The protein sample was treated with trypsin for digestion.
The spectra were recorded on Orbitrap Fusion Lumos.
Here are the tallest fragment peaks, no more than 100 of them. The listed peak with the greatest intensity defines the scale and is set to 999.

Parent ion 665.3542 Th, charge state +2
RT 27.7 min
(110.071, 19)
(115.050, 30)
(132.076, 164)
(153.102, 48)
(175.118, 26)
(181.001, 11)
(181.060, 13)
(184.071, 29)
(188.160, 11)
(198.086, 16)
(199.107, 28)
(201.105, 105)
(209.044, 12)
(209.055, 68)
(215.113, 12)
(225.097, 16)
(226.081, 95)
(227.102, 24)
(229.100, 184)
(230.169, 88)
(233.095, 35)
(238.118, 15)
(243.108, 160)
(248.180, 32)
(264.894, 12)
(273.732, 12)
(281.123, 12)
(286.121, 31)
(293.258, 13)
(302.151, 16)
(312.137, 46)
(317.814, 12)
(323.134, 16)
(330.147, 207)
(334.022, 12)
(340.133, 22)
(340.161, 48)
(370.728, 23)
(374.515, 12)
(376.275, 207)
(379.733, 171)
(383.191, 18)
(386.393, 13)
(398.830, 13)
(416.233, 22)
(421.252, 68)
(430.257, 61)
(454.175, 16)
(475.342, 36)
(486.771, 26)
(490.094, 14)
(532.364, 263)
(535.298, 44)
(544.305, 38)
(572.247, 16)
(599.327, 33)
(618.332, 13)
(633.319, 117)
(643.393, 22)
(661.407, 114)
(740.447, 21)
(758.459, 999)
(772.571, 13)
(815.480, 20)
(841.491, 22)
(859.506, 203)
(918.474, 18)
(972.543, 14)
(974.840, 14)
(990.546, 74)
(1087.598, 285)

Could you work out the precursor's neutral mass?
Using (m/z − 1.00728) × 2, the mass is 1328.694 Da.

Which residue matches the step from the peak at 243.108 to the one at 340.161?
The separation is 97.053, consistent with proline (P) at residue mass 97.053.

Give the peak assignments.
376.275 (y1 +K[TMT6plex]), 475.342 (y2 +V), 532.364 (y3 +G), 661.407 (y4 +E), 758.459 (y5 +P), 379.733 (y5++), 859.506 (y6 +T), 430.257 (y6++), 990.546 (y7 +M), 1087.598 (y8 +P), 544.305 (y8++), 243.108 (b2 +NQ), 340.161 (b3 +P), 572.247 (b5 +MT), 643.393 (y4-H2O), 740.447 (y5-H2O), 370.728 (y5-H2O++), 841.491 (y6-H2O), 421.252 (y6-H2O++), 972.543 (y7-H2O), 486.771 (y7-H2O++), 535.298 (y8-H2O++), 599.327 (y9-H2O++), 225.097 (b2-H2O), 226.081 (b2-NH3), 323.134 (b3-NH3), 454.175 (b4-NH3), 215.113 (a2), 199.107 (internal TP), 201.105 (internal PM-CO), 227.102 (internal PE), 229.100 (internal PM), 233.095 (internal MT), 312.137 (internal PMT-H2O), 330.147 (internal PMT), 383.191 (internal PEGV), 230.169 (tag ion)

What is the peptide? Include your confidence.
NQPMTPEGVK[TMT6plex]
Chance of being right: 99%

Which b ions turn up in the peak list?
b2, b3 and b5.